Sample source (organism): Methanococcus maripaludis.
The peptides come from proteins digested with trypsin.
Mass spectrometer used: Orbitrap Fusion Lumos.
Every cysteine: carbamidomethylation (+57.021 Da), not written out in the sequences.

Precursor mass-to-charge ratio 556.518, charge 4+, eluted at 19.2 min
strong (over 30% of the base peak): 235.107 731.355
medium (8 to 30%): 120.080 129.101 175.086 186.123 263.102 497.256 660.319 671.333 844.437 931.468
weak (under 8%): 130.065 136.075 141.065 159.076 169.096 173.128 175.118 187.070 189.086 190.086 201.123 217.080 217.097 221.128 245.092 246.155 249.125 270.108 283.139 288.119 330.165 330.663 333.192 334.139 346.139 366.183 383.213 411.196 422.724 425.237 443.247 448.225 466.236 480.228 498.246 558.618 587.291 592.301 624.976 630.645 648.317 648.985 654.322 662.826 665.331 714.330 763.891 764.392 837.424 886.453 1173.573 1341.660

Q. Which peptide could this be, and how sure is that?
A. DFADTFGKPANQSLAYNHAR (0.99)

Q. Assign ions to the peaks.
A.
F immonium: 120.080
Y immonium: 136.075
int AD-CO: 159.076
int PA: 169.096
int SL-CO: 173.128
y1: 175.118
int GK: 186.123
int AD: 187.070
int DT-CO: 189.086
int SL: 201.123
int DT: 217.080
a2: 235.107
b2-H2O: 245.092
y2: 246.155
b2: 263.102
int ADT-H2O: 270.108
int PAN: 283.139
int ADT: 288.119
y5++: 330.663
int FGK: 333.192
b3: 334.139
y6++: 366.183
y3: 383.213
int PANQ: 411.196
y7++: 422.724
y8++: 466.236
y4-NH3: 480.228
y4: 497.256
y15+++: 558.618
y10++: 587.291
y16+++: 592.301
y17+++: 630.645
y18+++: 654.322
y5: 660.319
y12-NH3++: 662.826
y12++: 671.333
y6-NH3: 714.330
y6: 731.355
y14++: 763.891
y14++ iso1: 764.392
y15++: 837.424
y7: 844.437
y8: 931.468
y10: 1173.573
y12: 1341.660

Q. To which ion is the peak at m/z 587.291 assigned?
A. The peak at m/z 587.291 is the ion y10++, which here means the last 10 residues (NQSLAYNHAR), charge 2+.